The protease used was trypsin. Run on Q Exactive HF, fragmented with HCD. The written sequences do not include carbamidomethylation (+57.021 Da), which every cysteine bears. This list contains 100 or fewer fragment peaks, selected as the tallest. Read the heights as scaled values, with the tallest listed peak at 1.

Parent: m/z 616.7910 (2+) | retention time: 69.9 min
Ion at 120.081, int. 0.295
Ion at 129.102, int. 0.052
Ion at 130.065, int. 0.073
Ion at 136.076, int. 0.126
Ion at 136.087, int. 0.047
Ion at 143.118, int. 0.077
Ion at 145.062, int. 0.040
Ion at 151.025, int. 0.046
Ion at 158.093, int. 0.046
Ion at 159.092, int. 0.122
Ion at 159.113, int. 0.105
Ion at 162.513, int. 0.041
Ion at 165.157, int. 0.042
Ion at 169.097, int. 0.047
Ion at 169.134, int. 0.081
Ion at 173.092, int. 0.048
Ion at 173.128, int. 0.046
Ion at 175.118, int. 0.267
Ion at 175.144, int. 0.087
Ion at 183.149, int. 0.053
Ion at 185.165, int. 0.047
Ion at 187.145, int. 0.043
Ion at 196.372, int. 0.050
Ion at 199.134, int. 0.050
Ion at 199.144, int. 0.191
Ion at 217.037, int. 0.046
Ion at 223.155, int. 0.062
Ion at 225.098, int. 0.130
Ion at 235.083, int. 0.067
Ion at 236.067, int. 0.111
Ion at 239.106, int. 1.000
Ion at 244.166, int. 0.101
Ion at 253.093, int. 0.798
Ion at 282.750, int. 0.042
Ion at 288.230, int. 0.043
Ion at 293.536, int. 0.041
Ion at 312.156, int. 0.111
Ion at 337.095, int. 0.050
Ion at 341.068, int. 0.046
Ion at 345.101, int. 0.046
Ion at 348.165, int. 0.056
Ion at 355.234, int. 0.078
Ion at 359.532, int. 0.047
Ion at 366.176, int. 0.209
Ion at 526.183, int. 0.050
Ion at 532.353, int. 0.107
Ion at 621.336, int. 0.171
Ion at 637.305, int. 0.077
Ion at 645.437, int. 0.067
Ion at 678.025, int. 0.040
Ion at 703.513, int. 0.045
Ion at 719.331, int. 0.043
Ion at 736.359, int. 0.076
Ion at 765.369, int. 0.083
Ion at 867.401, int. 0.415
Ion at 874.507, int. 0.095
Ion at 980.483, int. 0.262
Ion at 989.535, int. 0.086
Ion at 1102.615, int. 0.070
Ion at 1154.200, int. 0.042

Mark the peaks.
175.118 is y1 +R, 621.336 is y5, 736.359 is y6 +D, 867.401 is y7 +M, 980.483 is y8 +L, 253.093 is b2 +DH, 366.176 is b3 +L, 158.093 is y1-NH3, 719.331 is y6-NH3, 235.083 is b2-H2O, 348.165 is b3-H2O, 225.098 is a2, 120.081 is immonium F

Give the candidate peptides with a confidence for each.
- DHLMDFLADR [99%]

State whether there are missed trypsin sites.
No, none.

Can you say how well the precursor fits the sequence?
Error in ppm: +1.5 (calculated m/z 616.7901).

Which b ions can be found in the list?
b2 and b3.

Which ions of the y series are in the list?
y1, y5, y6, y7 and y8.